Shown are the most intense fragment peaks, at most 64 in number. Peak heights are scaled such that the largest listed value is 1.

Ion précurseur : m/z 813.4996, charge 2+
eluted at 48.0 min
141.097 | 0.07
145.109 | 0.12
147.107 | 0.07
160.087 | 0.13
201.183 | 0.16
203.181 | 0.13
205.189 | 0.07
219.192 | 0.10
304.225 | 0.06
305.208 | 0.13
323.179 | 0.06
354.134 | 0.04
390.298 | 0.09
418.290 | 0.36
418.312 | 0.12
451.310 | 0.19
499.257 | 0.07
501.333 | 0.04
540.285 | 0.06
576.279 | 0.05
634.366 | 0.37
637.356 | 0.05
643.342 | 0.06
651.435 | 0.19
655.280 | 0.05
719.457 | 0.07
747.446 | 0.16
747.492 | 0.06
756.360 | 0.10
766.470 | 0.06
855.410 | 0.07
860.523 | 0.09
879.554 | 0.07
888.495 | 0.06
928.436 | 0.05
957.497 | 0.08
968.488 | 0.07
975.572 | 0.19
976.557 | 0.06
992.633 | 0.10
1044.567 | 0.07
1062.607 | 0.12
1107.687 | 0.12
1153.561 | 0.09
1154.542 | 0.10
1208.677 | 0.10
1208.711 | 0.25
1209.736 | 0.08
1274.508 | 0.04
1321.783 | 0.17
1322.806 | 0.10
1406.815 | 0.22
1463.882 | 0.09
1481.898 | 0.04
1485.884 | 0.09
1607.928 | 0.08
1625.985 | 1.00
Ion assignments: [(451.310, "y1+"), (651.435, "y3+"), (766.470, "y4+"), (879.554, "y5+"), (992.633, "y6+"), (1208.711, "y8+"), (418.290, "b1+"), (634.366, "b3+"), (747.446, "b4+"), (860.523, "b5+"), (975.572, "b6+"), (1062.607, "b7+"), (501.333, "b2-H2O+"), (390.298, "a1+")]
Sequences that fit:
1. [+304.2054]-ITDILDSIK[+304.2054] 99%
Modified residues: an iTRAQ 8-plex tag on the N-terminus and an iTRAQ 8-plex tag on K9
Calculated monoisotopic mass: 1624.9861 Da
Precursor error: -0.9 ppm
Matched intensity: 33%
Backbone bonds with an ion: 7 of 8
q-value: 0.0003
Observed mass: 1624.985 Da

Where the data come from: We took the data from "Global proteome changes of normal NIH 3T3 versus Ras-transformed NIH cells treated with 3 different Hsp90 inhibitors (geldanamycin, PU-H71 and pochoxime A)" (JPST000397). The analysed material came from Mus musculus. The protease used was trypsin. MS instrument: TripleTOF 5600.